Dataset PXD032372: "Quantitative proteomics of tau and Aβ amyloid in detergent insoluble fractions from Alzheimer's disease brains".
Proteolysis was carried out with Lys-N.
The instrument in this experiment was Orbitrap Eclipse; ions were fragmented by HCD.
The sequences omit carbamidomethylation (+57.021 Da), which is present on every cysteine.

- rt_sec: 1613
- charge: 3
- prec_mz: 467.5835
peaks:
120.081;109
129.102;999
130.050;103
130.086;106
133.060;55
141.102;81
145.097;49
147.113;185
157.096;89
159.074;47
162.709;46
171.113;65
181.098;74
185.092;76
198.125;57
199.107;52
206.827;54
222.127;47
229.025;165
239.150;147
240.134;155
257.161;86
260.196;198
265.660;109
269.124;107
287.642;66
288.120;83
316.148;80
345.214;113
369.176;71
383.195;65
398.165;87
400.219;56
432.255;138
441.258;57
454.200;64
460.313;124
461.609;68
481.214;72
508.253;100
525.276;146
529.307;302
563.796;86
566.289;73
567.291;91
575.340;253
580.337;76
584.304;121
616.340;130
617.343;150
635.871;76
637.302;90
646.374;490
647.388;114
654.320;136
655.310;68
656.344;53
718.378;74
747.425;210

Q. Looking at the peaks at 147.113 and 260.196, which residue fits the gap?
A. The distance between the peaks is 113.083, which fits the residue mass of leucine or isoleucine (L/I), 113.084.

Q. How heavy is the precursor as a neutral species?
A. 1399.729 Da, found by subtracting 1.00728 from the m/z and multiplying the difference by 3.

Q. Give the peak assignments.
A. b2-H2O++ (120.081), y1-H2O+ (129.102), y1-NH3+ (130.086), y1+ (147.113), b2-H2O+ (239.150), b2-NH3+ (240.134), b2+ (257.161), y2+ (260.196), internal PGN (269.124), internal TAD (288.120), internal DTV (316.148), internal PGNE (398.165), y4+ (460.313), b5-NH3+ (508.253), b5+ (525.276), y11-H2O++ (563.796), y5+ (575.340), b6-NH3+ (637.302), y6+ (646.374), b6+ (654.320), y7+ (747.425)

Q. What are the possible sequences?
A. KQPGNETADTVLK
Estimated probability: 99%
Competing matches: -